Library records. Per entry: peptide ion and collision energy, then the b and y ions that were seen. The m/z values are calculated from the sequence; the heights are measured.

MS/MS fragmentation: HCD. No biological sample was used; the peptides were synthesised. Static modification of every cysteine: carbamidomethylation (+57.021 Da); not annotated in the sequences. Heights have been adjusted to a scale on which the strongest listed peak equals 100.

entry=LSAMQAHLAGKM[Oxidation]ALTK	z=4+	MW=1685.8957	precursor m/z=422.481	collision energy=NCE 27
Peak m/z, Abund, Ion
147.113, 32, y1
201.123, 26, b2
248.160, 13, y2
361.245, 3, y3
386.222, 2, y11^3
403.201, 3, b4
418.239, 4, y8^2
428.908, 6, y12^3
432.282, 5, y4
472.588, 34, y13^3
474.781, 9, y9^2
496.267, 31, y14^3
514.271, 14, b15^3
525.278, 30, y15^3
543.310, 22, y10^2
578.829, 50, y11^2
579.317, 25, y5
642.858, 62, y12^2
708.379, 100, y13^2
743.897, 14, y14^2
764.433, 10, y7
835.471, 15, y8
948.555, 8, y9

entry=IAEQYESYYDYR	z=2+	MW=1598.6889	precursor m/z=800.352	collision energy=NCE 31
Peak m/z, Abund, Ion
175.119, 14, y1
185.128, 40, b2
314.171, 13, b3
338.182, 100, y2
442.230, 8, b4
453.209, 13, y3
605.293, 2, b5
616.273, 17, y4
779.336, 19, y5
866.368, 51, y6
995.411, 52, y7
1158.474, 63, y8
1286.532, 18, y9
1415.575, 14, y10
1486.612, 12, y11

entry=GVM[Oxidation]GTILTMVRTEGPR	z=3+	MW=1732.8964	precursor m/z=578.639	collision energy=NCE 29
Peak m/z, Abund, Ion
157.097, 15, b2
165.100, 6, y3^2
175.119, 5, y1
304.133, 8, b3
329.193, 4, y3
473.250, 4, y8^2
523.774, 13, y9^2
580.316, 33, y10^2
588.317, 3, b11^2
636.858, 30, y11^2
687.382, 21, y12^2
688.370, 4, b7
715.893, 100, y13^2
780.400, 11, b15^2
789.411, 77, y14^2
789.417, 77, b8
945.493, 3, y8

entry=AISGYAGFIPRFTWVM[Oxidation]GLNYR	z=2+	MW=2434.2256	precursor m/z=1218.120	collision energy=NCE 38
Peak m/z, Abund, Ion
175.119, 100, y1
185.128, 29, b2
272.160, 6, b3
329.182, 22, b4
338.182, 25, y2
452.225, 21, y3
492.245, 24, b5
563.282, 11, b6
620.304, 27, b7
622.331, 69, y5
767.372, 33, b8
908.472, 9, y14^2

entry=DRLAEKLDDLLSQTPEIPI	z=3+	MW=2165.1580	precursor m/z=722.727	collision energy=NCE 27
Peak m/z, Abund, Ion
132.102, 1, y1
229.155, 100, y2
342.239, 2, y3
456.257, 2, b4
568.334, 2, y5
585.299, 3, b5
585.312, 3, b10^2
641.854, 1, b11^2
799.923, 14, b14^2
848.449, 1, b15^2
912.971, 35, b16^2
941.505, 1, b8
948.022, 1, y17^2
969.513, 49, b17^2
1056.532, 1, b9

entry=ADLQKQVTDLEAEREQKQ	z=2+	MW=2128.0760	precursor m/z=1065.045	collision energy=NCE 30
Peak m/z, Abund, Ion
147.076, 10, y1
187.071, 21, b2
275.171, 19, y2
300.155, 100, b3
428.214, 39, b4
556.309, 12, b5
684.367, 71, b6
688.374, 39, y5
783.436, 34, b7
817.416, 16, y6
851.442, 31, y14^2
888.453, 59, y7
972.013, 10, y16^2
999.511, 17, b9
1017.496, 48, y8
1029.527, 9, y17^2

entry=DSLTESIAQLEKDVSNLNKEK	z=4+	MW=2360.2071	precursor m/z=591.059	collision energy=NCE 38
Peak m/z, Abund, Ion
147.113, 100, y1
203.066, 31, b2
276.155, 32, y2
316.150, 40, b3
404.250, 30, y3
518.293, 26, y4
587.825, 21, y10^2
631.377, 21, y5
652.346, 27, y11^2
708.888, 35, y12^2
745.420, 23, y6
772.918, 21, y13^2
808.436, 62, y14^2
832.452, 62, y7
908.494, 19, y16^2
931.521, 27, y8
1046.548, 43, y9
1174.643, 34, y10
1303.685, 22, y11

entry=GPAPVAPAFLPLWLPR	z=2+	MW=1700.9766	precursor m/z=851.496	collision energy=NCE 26
Peak m/z, Abund, Ion
155.081, 5, b2
175.119, 1, y1
226.119, 9, b3
272.172, 6, y2
323.171, 4, b4
385.256, 6, y3
422.240, 13, b5
493.277, 60, b6
571.335, 2, y4
590.330, 2, b7
605.361, 11, y10^2
640.879, 13, y11^2
661.367, 3, b8
684.419, 1, y5
738.940, 54, y13^2
774.458, 4, y14^2
781.472, 24, y6
808.435, 3, b9
822.985, 1, y15^2
894.556, 9, y7
921.519, 5, b10
1041.624, 7, y8
1112.661, 4, y9
1131.656, 1, b12
1209.714, 100, y10
1280.751, 18, y11
1317.735, 1, b13
1379.820, 3, y12
1430.819, 1, b14
1476.873, 4, y13
1547.910, 2, y14

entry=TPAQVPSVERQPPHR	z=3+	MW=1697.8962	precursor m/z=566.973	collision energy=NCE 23
Peak m/z, Abund, Ion
175.119, 5, y1
199.108, 18, b2
270.145, 10, b3
395.725, 2, y6^2
398.203, 12, b4
497.272, 14, b5
533.288, 100, b10^2
553.297, 5, y9^2
601.823, 97, y10^2
651.357, 51, y11^2
715.387, 43, y12^2
750.905, 71, y13^2
762.900, 4, b14^2
799.432, 9, y14^2

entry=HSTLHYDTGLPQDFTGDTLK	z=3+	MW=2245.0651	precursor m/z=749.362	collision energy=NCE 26
Peak m/z, Abund, Ion
147.113, 2, y1
225.098, 1, b2
260.197, 1, y2
288.648, 4, b5^2
361.245, 3, y3
370.180, 2, b6^2
427.693, 9, b7^2
439.230, 2, b4
476.271, 1, y4
478.217, 6, b8^2
506.728, 50, b9^2
512.751, 1, y9^2
533.293, 3, y5
561.277, 100, y10^2
563.270, 41, b10^2
576.289, 6, b5
611.796, 2, b11^2
617.819, 3, y11^2
634.341, 5, y6
675.826, 3, b12^2
696.854, 1, y13^2
733.339, 4, b13^2
739.352, 3, b6
781.409, 8, y7
806.873, 1, b14^2
854.379, 2, b7
857.397, 1, b15^2
896.436, 15, y8
904.429, 1, y16^2
943.421, 1, b17^2
955.427, 1, b8
1011.494, 1, y18^2
1012.448, 11, b9
1024.495, 6, y9
1055.010, 2, y19^2
1121.547, 55, y10
1125.532, 39, b10
1234.631, 1, y11
1291.653, 2, y12
1392.701, 2, y13
1507.728, 1, y14

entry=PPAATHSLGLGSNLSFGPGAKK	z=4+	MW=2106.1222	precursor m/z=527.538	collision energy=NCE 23
Peak m/z, Abund, Ion
147.113, 16, y1
250.663, 5, y5^2
279.174, 7, y6^2
288.150, 17, b6^2
331.666, 19, b7^2
352.708, 17, y7^2
388.208, 11, b8^2
388.212, 11, y12^3
396.224, 14, y8^2
473.261, 5, b10^2
500.319, 19, y5
501.772, 10, b11^2
545.288, 10, b12^2
557.341, 32, y6
575.294, 6, b6
581.814, 11, y12^2
602.309, 100, b13^2
638.346, 17, y20^3
658.852, 19, b14^2
666.867, 39, y14^2
670.697, 39, y21^3
702.367, 14, b15^2
704.409, 32, y7
723.409, 13, y15^2
766.925, 17, y16^2
791.441, 29, y8

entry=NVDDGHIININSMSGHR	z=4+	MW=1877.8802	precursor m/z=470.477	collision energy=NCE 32
Peak m/z, Abund, Ion
156.593, 2, y2^2
175.119, 21, y1
185.103, 2, y3^2
214.119, 11, b2
228.619, 9, y4^2
294.140, 4, y5^2
312.178, 4, y2
319.630, 1, b6^2
329.146, 1, b3
337.656, 6, y6^2
339.163, 1, y9^3
369.199, 22, y3
376.172, 1, b7^2
394.677, 5, y7^2
432.714, 1, b8^2
451.219, 3, y8^2
456.231, 100, y4
489.736, 1, b9^2
508.241, 2, y9^2
517.588, 1, y14^3
546.278, 1, b10^2
555.930, 1, y15^3
564.783, 2, y10^2
587.272, 27, y5
638.253, 2, b6
674.304, 35, y6
751.337, 1, b7
788.347, 23, y7
864.421, 4, b8
901.431, 2, y8
978.464, 3, b9
1015.474, 2, y9
1091.548, 1, b10
1128.558, 1, y10

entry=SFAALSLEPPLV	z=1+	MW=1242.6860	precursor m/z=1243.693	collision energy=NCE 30
Peak m/z, Abund, Ion
231.170, 2, y2
235.108, 1, b2
306.145, 6, b3
328.223, 14, y3
377.182, 6, b4
425.276, 100, y4
490.266, 3, b5
554.318, 1, y5
577.298, 2, b6
690.382, 1, b7
819.425, 1, b8

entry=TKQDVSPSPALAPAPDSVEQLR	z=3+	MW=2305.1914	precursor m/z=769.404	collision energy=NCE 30
Peak m/z, Abund, Ion
175.119, 9, y1
230.150, 8, b2
288.203, 3, y2
358.208, 3, b3
416.262, 5, y3
422.214, 3, b8^2
470.740, 5, b9^2
472.246, 71, y8^2
506.259, 13, b10^2
507.764, 6, y9^2
545.304, 9, y4
556.291, 29, y10^2
562.801, 5, b11^2
572.304, 18, b5
591.809, 10, y11^2
598.320, 8, b12^2
644.373, 5, y5
659.336, 10, b6
731.405, 25, y6
732.396, 19, y14^2
843.421, 13, b8
846.432, 12, y7
943.484, 69, y8
1011.511, 26, b10
1014.521, 13, y9
1111.574, 100, y10
1124.595, 7, b11
1182.611, 8, y11
1195.632, 19, b12